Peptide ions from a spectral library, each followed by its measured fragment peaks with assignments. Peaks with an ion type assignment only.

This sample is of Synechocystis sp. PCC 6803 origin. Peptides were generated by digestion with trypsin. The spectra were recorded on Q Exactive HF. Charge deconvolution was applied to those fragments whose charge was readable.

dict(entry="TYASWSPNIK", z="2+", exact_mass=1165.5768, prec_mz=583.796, m_z=[129.102, 130.086, 131.081, 136.076, 147.113, 159.076, 159.092, 207.112, 212.103, 235.108, 237.123, 260.197, 265.118, 274.118, 325.186, 336.155, 361.150, 374.239, 405.176, 432.187, 454.266, 471.292, 558.324, 744.403, 831.435, 884.461, 902.472], i=[3, 2, 2, 12, 3, 1, 2, 1, 5, 2, 100, 2, 29, 2, 5, 5, 1, 2, 2, 1, 1, 30, 14, 9, 23, 3, 43], annotation=["y1-H2O", "y1-NH3", "int. AS-CO", "Imm-Y", "y1", "int. AS", "Imm-W", "int. YA-CO", "int. PN", "int. YA", "a2", "y2", "b2", "int. SW", "int. PNI", "b3", "int. SWS", "y3", "b4-H2O", "int. ASWS", "y4-NH3", "y4", "y5", "y6", "y7", "y8-H2O", "y8"])
Estimated probability: 0.99

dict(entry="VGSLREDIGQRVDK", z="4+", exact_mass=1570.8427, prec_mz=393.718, m_z=[101.108, 102.055, 129.102, 130.086, 147.113, 157.097, 262.139, 645.367, 684.378, 685.360, 702.388, 815.471, 1472.779], i=[5, 7, 100, 58, 65, 12, 6, 5, 12, 8, 49, 30, 33], annotation=["Imm-K", "Imm-E", "a2", "y1-NH3", "y1", "b2", "y2", "y5", "y6-H2O", "y6-NH3", "y6", "y7", "y13"])
Estimated probability: 0.99

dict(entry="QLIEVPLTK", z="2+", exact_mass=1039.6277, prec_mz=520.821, m_z=[101.071, 129.102, 130.086, 147.113, 169.133, 183.149, 197.128, 211.144, 214.155, 215.139, 221.138, 224.139, 225.123, 230.149, 242.149, 243.133, 248.160, 294.181, 310.212, 312.191, 337.223, 338.207, 361.243, 411.260, 440.286, 458.296, 466.265, 467.250, 539.354, 557.365, 565.333, 662.386, 668.396, 686.407, 775.471, 799.491], i=[6, 12, 9, 19, 6, 3, 33, 6, 37, 5, 15, 30, 6, 9, 12, 17, 33, 4, 11, 13, 6, 14, 3, 3, 8, 100, 15, 6, 5, 34, 26, 4, 13, 45, 9, 47], annotation=["a1", "y1-H2O", "y1-NH3", "y1", "int. VP-CO", "int. PL-CO", "int. VP", "int. PL", "a2", "int. LT", "y4-NH3(2+)", "b2-H2O", "b2-NH3", "y2-H2O", "b2", "int. IE", "y2", "int. PLT-H2O", "int. VPL", "int. PLT", "b3-H2O", "b3-NH3", "y3", "int. VPLT", "y4-H2O", "y4", "b4-H2O", "b4-NH3", "y5-H2O", "y5", "b5-H2O", "b6-H2O", "y6-H2O", "y6", "b7-H2O", "y7"])
Estimated probability: 0.99

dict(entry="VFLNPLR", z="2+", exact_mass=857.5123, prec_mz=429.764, m_z=[120.081, 175.119, 211.144, 219.149, 228.134, 233.165, 247.144, 261.159, 325.187, 360.227, 367.244, 368.229, 375.202, 385.255, 482.271, 499.298, 612.382, 759.450], i=[60, 11, 2, 60, 4, 7, 26, 2, 1, 1, 1, 9, 1, 27, 4, 34, 100, 33], annotation=["Imm-F", "y1", "int. PL", "a2", "int. LN", "int. FL-CO", "b2", "int. FL", "int. LNP", "b3", "y3-H2O", "y3-NH3", "int. FLN", "y3", "y4-NH3", "y4", "y5", "y6"])
Estimated probability: 0.99

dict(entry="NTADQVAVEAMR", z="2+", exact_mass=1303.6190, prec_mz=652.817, m_z=[101.071, 145.097, 173.092, 175.119, 187.071, 188.103, 198.087, 199.071, 216.098, 244.092, 269.124, 270.108, 287.134, 288.119, 306.159, 315.129, 343.161, 371.192, 377.196, 384.151, 385.134, 402.161, 414.198, 506.238, 512.209, 513.193, 530.220, 605.307, 611.278, 612.261, 629.288, 676.344, 775.412, 886.443, 903.470, 1001.469, 1018.497, 1089.534], i=[5, 2, 3, 11, 2, 36, 12, 5, 64, 6, 10, 6, 10, 3, 6, 6, 2, 2, 14, 6, 5, 12, 3, 24, 4, 3, 4, 30, 5, 5, 3, 100, 50, 10, 37, 4, 60, 60], annotation=["Imm-Q", "int. TA-CO", "int. TA", "y1", "int. AD", "a2", "b2-H2O", "b2-NH3", "b2", "int. DQ", "b3-H2O", "b3-NH3", "b3", "int. TAD", "y2", "int. ADQ", "int. DQV", "int. AVEA", "y3", "b4-H2O", "b4-NH3", "b4", "int. ADQV", "y4", "b5-H2O", "b5-NH3", "b5", "y5", "b6-H2O", "b6-NH3", "b6", "y6", "y7", "y8-NH3", "y8", "y9-NH3", "y9", "y10"])
Estimated probability: 0.99